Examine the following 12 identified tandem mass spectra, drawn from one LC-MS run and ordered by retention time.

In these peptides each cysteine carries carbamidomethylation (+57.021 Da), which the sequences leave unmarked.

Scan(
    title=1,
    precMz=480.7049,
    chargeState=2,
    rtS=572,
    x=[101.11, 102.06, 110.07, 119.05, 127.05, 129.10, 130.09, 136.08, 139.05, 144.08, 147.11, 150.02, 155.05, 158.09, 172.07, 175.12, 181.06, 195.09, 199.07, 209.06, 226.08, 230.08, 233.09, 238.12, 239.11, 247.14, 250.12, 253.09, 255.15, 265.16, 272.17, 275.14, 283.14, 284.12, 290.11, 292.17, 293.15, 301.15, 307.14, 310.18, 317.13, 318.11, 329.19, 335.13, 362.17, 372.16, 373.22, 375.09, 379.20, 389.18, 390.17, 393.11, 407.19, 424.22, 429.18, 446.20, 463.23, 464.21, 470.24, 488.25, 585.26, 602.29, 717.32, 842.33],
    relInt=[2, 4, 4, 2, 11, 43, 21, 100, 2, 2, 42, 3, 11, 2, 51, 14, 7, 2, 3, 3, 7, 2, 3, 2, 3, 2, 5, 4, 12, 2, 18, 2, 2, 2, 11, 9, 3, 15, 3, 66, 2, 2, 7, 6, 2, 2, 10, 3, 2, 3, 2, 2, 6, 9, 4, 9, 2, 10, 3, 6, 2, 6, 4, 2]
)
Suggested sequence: ENDNDTPR - probable, 90%
Annotation:
102.06  a1
158.09  y1-17
175.12  y1
226.08  b2-18
255.15  y2-17
272.17  y2
373.22  y3
470.24  y4-18
488.25  y4
585.26  y5-17
602.29  y5
717.32  y6

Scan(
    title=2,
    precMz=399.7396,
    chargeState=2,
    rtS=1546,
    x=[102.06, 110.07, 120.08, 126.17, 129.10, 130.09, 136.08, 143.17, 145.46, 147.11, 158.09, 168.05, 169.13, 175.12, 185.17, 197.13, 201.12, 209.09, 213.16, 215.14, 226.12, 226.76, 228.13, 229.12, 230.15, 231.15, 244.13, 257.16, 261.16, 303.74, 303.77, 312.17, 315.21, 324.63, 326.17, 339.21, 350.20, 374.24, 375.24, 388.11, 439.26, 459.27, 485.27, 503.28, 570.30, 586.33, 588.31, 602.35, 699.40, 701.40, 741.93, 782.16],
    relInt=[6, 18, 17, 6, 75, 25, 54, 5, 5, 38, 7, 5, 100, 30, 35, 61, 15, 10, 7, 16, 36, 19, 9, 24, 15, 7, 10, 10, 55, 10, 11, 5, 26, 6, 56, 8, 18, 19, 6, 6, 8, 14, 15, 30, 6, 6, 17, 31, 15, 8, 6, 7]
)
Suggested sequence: VPVEINK - secure, 99%
Annotation:
102.06  imm(E)
129.10  y1-18
130.09  y1-17
147.11  y1
169.13  a2
197.13  b2
244.13  y2-17
261.16  y2
326.17  PVE internal
350.20  y6^2
374.24  y3
439.26  PVEI internal
485.27  y4-18
503.28  y4
602.35  y5
699.40  y6

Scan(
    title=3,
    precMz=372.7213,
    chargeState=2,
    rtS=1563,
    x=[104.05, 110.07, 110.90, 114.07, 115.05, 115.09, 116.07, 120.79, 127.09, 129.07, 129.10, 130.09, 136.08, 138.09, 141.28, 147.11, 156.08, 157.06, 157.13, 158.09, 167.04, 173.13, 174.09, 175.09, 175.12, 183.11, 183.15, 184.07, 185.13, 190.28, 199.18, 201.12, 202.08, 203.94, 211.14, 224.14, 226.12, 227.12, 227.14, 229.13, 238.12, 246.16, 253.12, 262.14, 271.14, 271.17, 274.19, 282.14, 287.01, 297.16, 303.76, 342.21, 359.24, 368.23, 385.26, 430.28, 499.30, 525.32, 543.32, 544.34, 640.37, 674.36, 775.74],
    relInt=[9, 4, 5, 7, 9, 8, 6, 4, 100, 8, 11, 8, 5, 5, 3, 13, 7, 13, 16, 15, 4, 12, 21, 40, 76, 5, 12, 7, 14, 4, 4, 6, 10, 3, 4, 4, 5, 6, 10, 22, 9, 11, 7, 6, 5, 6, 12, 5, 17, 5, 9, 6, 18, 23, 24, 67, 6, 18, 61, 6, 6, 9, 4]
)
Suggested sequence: NSIAIAR - secure, 98%
Annotation:
158.09  y1-17
174.09  a2
175.12  y1
184.07  b2-18
202.08  b2
229.13  y2-17
246.16  y2
297.16  b3-18
342.21  y3-17
359.24  y3
430.28  y4

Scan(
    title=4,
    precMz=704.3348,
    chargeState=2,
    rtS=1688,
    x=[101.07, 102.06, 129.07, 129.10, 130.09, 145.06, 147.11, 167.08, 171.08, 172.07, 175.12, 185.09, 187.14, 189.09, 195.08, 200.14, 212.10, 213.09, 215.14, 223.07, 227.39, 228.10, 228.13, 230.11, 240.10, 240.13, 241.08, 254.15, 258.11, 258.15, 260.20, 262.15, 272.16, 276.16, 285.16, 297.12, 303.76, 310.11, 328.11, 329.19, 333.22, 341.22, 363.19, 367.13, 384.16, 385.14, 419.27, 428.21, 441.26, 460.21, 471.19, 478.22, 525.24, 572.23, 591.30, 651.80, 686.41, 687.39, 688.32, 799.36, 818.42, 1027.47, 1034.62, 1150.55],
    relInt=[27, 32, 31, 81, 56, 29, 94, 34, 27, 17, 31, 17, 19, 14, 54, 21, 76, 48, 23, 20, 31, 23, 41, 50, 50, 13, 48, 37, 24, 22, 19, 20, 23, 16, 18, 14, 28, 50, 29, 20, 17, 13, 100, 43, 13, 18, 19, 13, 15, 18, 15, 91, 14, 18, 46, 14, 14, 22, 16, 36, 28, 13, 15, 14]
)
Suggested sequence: QESGSTLNIDSEK - secure, 99%
Annotation:
101.07  a1
102.06  imm(E)
129.10  y1-18
130.09  y1-17
145.06  SG internal
147.11  y1
171.08  ST-18 internal
187.14  TL-28 internal
189.09  ST internal
200.14  LN-28 internal
215.14  TL internal
228.13  LN internal
230.11  a2
240.10  b2-18
241.08  b2-17
258.11  b2
258.15  y2-18
276.16  y2
328.11  b3-17
341.22  LNI internal
363.19  y3
385.14  b4-17
460.21  y4-18
478.22  y4
572.23  b6-18
591.30  y5
688.32  y6-17
799.36  b8-18
818.42  y7
1027.47  b10-18
1150.55  y11

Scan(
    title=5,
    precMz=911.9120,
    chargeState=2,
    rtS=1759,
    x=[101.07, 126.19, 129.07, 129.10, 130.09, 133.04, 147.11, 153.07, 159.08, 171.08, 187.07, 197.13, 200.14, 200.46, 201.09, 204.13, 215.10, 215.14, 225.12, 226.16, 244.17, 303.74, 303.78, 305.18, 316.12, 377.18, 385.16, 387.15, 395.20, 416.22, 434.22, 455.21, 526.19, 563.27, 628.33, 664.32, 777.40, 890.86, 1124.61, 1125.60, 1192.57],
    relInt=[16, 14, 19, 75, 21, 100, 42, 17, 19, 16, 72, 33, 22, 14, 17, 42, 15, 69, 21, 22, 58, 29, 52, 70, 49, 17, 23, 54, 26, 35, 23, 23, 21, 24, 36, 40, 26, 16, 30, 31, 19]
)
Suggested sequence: EICTQGDNQLTEETGK - probable, 90%
Annotation:
101.07  imm(Q)
129.10  y1-18
130.09  y1-17
133.04  imm(C(cam))
147.11  y1
204.13  y2
215.14  a2
225.12  b2-18
305.18  y3
416.22  y4-18
434.22  y4
563.27  y5
664.32  y6
777.40  y7

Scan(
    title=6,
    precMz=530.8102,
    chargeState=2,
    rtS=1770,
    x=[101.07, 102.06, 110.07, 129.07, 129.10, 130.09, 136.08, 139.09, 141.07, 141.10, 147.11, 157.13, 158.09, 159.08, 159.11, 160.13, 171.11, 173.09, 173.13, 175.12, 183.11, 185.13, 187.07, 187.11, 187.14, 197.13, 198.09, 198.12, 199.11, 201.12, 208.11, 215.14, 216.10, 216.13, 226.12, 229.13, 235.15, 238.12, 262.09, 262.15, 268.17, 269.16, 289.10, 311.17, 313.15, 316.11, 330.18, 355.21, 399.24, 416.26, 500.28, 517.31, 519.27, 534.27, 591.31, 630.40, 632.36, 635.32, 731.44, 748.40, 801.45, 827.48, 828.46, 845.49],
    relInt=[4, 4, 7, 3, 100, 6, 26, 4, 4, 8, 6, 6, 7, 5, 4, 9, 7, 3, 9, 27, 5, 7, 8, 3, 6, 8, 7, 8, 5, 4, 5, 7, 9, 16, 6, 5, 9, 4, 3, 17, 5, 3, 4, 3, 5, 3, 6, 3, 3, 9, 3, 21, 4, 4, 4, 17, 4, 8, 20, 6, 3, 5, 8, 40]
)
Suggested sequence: SKNTLTGLAR - secure, 99%
Annotation:
158.09  y1-17
175.12  y1
198.12  b2-18
199.11  b2-17
216.13  b2
229.13  y2-17
313.15  b3-17
330.18  b3
399.24  y4-17
416.26  y4
500.28  y5-17
517.31  y5
630.40  y6
731.44  y7
827.48  y8-18
828.46  y8-17
845.49  y8

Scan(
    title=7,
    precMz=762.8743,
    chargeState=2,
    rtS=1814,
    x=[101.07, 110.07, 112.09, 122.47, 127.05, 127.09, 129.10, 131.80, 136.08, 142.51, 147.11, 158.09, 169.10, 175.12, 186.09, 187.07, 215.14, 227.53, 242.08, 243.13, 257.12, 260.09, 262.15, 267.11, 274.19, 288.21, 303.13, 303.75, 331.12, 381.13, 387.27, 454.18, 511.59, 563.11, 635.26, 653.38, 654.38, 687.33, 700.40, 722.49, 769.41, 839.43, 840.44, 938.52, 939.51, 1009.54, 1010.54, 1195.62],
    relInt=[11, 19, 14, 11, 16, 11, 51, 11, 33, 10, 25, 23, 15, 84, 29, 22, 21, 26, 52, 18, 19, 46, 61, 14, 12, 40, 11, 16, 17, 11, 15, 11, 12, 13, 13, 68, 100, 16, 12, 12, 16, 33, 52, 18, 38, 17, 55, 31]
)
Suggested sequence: GSDAGQAVADHELVR - secure, 99%
Annotation:
101.07  imm(Q)
110.07  imm(H)
112.09  imm(R-17)
127.05  b2-18
158.09  y1-17
175.12  y1
242.08  b3-18
257.12  AGQ internal
260.09  b3
274.19  y2
303.13  a4
331.12  b4
387.27  y3
653.38  y5
839.43  y7
938.52  y8
1009.54  y9

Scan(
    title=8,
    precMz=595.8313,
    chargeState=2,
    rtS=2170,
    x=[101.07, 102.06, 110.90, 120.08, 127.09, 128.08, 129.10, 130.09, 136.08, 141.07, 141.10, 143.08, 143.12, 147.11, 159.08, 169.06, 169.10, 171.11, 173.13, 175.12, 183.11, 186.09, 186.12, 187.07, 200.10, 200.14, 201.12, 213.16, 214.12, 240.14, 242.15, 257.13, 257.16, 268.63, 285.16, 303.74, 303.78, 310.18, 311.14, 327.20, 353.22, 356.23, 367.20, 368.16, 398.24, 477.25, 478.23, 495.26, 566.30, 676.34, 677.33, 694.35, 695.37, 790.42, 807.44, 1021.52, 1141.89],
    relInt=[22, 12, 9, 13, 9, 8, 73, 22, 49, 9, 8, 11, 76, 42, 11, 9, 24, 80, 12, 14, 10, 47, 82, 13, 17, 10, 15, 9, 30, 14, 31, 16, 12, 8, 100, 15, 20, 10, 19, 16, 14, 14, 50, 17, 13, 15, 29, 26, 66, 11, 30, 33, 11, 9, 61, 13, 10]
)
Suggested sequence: VANVLQAQGYK - secure, 99%
Annotation:
101.07  imm(Q)
129.10  y1-18
130.09  y1-17
136.08  imm(Y)
143.12  a2
147.11  y1
171.11  b2
186.09  AN internal
186.12  NV-28 internal
200.10  QA internal
213.16  VL internal
214.12  NV internal
242.15  LQ internal
257.13  AQG internal
257.16  a3
285.16  b3
310.18  y2
327.20  NVL internal
367.20  y3
398.24  ANVL internal
477.25  y4-18
478.23  y4-17
495.26  y4
566.30  y5
677.33  y6-17
694.35  y6
790.42  y7-17
807.44  y7

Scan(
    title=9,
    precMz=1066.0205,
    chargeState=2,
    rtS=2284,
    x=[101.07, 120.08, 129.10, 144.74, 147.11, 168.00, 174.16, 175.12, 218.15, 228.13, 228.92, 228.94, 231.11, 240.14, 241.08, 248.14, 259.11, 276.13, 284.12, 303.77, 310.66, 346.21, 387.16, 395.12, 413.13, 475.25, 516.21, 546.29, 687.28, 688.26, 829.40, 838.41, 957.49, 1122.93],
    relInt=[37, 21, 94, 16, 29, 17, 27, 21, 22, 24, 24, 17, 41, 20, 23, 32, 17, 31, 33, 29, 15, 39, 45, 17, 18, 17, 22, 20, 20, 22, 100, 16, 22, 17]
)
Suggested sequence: QFQEGDINIEKPADAEGAAK - probable, 90%
Annotation:
101.07  a1
120.08  imm(F)
129.10  y1-18
147.11  y1
218.15  y2
228.13  IN internal
248.14  a2
259.11  b2-17
276.13  b2
284.12  PAD internal
346.21  y4
387.16  b3-17
475.25  y5
516.21  b4-17
546.29  y6
687.28  b6-18
688.26  b6-17
829.40  y9
957.49  y10

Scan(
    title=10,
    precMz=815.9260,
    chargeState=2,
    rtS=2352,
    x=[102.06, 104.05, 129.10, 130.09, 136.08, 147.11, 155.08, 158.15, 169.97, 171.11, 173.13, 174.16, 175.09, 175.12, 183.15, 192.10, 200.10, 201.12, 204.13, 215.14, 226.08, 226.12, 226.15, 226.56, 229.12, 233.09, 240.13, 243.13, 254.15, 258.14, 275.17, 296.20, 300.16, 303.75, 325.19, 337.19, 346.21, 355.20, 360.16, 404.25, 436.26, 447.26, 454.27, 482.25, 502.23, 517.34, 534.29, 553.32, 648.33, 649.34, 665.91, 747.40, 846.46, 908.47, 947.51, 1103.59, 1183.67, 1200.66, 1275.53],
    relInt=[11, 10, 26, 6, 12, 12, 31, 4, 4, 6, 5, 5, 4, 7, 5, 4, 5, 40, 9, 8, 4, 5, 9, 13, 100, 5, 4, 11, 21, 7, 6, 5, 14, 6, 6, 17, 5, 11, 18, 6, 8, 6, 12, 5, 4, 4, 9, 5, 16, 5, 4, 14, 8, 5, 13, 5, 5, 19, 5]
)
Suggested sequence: VEMAPGVTVVNSTAQK - secure, 99%
Annotation:
102.06  imm(E)
104.05  imm(M)
129.10  y1-18
130.09  y1-17
147.11  y1
155.08  PG internal
200.10  AQ internal
201.12  a2
226.12  APG internal
229.12  b2
254.15  PGV internal
258.14  y2-17
275.17  y2
325.19  APGV internal
346.21  y3
355.20  PGVT internal
360.16  b3
447.26  y4
454.27  PGVTV internal
534.29  y5
648.33  y6
747.40  y7
846.46  y8
947.51  y9
1103.59  y11
1200.66  y12

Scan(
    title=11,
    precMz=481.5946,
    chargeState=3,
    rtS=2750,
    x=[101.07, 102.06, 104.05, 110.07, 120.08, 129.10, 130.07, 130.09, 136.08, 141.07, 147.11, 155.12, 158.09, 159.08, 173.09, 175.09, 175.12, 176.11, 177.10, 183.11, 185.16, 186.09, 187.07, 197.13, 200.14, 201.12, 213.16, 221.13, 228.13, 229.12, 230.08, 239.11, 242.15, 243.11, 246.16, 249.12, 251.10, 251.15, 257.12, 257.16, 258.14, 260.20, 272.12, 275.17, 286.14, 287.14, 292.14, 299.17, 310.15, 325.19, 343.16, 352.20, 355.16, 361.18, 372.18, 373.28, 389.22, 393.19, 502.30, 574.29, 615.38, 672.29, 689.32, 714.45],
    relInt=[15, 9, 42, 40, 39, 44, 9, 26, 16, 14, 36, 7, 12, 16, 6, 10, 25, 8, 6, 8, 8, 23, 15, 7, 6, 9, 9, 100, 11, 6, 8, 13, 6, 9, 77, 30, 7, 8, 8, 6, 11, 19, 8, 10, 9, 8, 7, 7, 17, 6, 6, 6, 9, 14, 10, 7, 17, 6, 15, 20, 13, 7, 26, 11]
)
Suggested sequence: MATHLETTANLLK - probable, 90%
Annotation:
102.06  imm(E)
104.05  imm(M)
110.07  imm(H)
129.10  y1-18
130.09  y1-17
147.11  y1
175.09  a2
260.20  y2
373.28  y3
Likely co-fragmented peptide: TFVLINQK/2 at m/z 481.79, with b2 249.12, y2 275.17, y3 389.22, y4 502.30, y5 615.38, y6 714.45

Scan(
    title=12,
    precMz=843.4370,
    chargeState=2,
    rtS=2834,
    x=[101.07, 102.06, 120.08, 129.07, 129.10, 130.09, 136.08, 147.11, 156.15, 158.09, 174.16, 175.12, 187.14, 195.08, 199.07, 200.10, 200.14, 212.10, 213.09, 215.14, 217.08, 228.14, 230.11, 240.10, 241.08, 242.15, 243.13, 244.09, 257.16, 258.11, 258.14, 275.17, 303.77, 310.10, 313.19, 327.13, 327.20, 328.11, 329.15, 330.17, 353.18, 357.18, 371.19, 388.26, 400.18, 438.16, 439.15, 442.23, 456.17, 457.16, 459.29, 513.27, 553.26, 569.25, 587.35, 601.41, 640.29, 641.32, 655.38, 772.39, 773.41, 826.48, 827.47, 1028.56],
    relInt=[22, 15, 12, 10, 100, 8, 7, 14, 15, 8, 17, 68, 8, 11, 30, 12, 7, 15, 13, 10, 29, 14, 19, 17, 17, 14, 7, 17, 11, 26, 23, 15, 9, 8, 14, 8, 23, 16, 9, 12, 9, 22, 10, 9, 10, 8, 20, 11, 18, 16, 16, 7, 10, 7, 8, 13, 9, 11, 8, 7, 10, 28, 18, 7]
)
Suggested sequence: QESELAAQELQAIQK - secure, 99%
Annotation:
101.07  a1
102.06  imm(E)
129.10  y1-18
130.09  y1-17
147.11  y1
230.11  a2
240.10  b2-18
241.08  b2-17
257.16  y2-18
258.11  b2
258.14  y2-17
275.17  y2
313.19  LQA internal
327.13  b3-18
328.11  b3-17
329.15  AQE internal
330.17  SEL internal
353.18  QEL-18 internal
371.19  QEL internal
388.26  y3
400.18  AAQE internal
442.23  AQEL internal
456.17  b4-18
457.16  b4-17
459.29  y4
569.25  b5-18
587.35  y5
640.29  b6-18
1028.56  y9

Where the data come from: The sample under study is from Drosophila melanogaster. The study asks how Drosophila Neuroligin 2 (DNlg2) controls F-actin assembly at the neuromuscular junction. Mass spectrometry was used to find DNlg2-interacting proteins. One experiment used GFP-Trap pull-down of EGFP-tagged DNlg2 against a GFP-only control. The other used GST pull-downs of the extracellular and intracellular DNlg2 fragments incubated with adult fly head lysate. Experimental condition: extract: affinity pull-down. Cleaved with trypsin. Setup: Q Exactive, HCD.